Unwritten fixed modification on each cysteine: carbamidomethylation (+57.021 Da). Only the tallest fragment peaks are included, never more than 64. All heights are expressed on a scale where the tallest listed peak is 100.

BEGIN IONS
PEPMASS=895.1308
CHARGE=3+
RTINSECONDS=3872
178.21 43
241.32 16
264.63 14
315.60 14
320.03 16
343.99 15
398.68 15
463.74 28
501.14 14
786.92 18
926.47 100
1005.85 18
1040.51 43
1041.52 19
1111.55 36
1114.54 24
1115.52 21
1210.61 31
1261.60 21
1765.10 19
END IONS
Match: AVAQLTAGEGTDFLVVANPDVQWGPK 0.60 or another sequence or form 0.40
Precursor neutral mass: 2682.371 Da
Annotation: 463.74 = y8^2, 926.47 = y8, 1040.51 = y9, 1041.52 = y20-H2O^2, 1111.55 = y10, 1114.54 = b12, 1210.61 = y11, 1261.60 = b13

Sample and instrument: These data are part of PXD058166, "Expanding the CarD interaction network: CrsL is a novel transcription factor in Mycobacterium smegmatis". This sample is of Mycolicibacterium smegmatis origin. Sample conditions: material: cells; genotype: wild type (untagged); time: stationary phase (24 h); medium: Middlebrook 7H9 with 0.2% glycerol and 0.05% Tween 80; extract: anti-FLAG immunoprecipitation eluate. Digest: trypsin. The fragmentation method was HCD, and the measurements were made on Orbitrap Fusion Lumos.